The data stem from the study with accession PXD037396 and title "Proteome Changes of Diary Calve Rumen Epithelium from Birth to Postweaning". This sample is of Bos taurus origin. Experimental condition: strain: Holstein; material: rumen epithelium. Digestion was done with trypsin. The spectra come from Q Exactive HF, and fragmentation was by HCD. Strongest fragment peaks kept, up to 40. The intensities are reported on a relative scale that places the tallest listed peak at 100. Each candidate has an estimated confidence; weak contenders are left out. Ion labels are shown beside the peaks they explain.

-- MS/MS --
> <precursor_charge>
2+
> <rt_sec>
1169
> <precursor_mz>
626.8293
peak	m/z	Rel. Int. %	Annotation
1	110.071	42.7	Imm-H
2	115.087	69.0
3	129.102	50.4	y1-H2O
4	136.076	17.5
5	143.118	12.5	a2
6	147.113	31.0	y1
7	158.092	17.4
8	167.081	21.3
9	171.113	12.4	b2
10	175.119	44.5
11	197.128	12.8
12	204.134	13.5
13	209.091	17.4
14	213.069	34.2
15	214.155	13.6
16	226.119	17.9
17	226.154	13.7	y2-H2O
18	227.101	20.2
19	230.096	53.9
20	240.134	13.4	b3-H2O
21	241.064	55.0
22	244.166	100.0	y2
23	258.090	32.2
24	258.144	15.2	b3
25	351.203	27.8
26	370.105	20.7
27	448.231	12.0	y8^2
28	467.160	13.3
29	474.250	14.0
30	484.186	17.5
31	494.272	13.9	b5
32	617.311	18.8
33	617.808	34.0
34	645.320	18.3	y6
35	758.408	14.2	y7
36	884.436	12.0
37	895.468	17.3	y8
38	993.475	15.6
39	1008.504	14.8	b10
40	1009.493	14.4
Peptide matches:
- GISVHISNAEPK at M+1, favoured, 70%